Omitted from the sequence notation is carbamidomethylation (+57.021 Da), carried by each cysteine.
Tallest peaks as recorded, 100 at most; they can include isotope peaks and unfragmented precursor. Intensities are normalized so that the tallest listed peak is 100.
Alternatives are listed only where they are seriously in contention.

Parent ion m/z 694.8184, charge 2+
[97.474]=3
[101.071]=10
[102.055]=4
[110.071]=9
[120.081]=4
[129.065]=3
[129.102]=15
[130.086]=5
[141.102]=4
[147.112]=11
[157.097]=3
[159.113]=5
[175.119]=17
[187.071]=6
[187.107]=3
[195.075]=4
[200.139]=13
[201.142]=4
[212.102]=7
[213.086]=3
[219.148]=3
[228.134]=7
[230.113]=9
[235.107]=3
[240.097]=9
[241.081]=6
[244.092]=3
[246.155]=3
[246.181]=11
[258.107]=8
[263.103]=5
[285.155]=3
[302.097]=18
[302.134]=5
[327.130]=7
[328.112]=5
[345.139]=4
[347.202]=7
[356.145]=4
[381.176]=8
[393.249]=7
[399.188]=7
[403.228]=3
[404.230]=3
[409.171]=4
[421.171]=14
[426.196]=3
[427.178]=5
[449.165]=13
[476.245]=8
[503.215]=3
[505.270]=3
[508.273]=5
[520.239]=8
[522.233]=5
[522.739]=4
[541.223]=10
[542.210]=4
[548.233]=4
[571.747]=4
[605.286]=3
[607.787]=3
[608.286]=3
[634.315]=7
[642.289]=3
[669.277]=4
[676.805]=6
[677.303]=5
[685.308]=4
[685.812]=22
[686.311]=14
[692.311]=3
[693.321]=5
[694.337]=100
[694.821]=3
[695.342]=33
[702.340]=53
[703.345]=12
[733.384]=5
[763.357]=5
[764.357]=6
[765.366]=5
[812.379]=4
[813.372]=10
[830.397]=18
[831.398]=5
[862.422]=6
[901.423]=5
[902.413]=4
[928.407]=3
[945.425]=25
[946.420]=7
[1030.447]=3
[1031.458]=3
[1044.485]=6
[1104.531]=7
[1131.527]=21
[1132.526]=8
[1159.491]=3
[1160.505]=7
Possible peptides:
- QESVDQPEETAR [confident, 99%]
Chemical formula: C55H89N17O25; Theoretical neutral mass: 1387.6216 Da; Error: +0.5 ppm; Backbone bonds with an ion: 10 of 11; Protein: Spectrin beta chain (Sptbn4, Q8VIE5); Position in protein: 2248-2259
Ion assignments:
* 101.071 = a1
* 102.055 = immonium E
* 159.113 = int SV-CO
* 175.119 = y1
* 187.107 = int SV
* 230.113 = a2
* 240.097 = b2-H2O
* 241.081 = b2-NH3
* 244.092 = int DQ
* 246.155 = y2
* 258.107 = b2
* 302.134 = int SVD
* 327.130 = b3-H2O
* 328.112 = b3-NH3
* 345.139 = b3
* 347.202 = y3
* 356.145 = int PEE
* 426.196 = b4-H2O
* 427.178 = b4-NH3
* 476.245 = y4
* 541.223 = b5-H2O
* 542.210 = b5-NH3
* 605.286 = y5
* 669.277 = b6-H2O
* 685.308 = y6-NH3
* 685.812 = precursor-H2O^2
* 686.311 = precursor-H2O^2+i
* 702.340 = y6
* 703.345 = y6+i
* 812.379 = y7-H2O
* 813.372 = y7-NH3
* 830.397 = y7
* 831.398 = y7+i
* 945.425 = y8
* 946.420 = y8+i
* 1044.485 = y9
* 1131.527 = y10
* 1132.526 = y10+i

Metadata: Origin (species): Mus musculus. Digestion of the proteins employed trypsin. Tandem mass spectra were obtained on Q Exactive Plus by means of HCD fragmentation.